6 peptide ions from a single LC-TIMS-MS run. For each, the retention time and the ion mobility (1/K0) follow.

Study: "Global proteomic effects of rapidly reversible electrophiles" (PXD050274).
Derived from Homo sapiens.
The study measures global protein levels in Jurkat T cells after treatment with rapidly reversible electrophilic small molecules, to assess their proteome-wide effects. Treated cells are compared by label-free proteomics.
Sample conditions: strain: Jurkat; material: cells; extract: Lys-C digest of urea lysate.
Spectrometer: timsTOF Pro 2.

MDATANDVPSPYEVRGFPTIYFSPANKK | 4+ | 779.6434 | 38.6 min | 1.029
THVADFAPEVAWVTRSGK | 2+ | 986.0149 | 34.3 min | 1.237
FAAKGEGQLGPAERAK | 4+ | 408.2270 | 17.8 min | 0.793
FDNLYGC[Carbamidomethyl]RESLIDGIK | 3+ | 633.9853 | 34.1 min | 0.851
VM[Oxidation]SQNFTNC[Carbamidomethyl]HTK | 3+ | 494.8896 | 15.4 min | 0.786
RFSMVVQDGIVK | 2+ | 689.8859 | 29.5 min | 0.988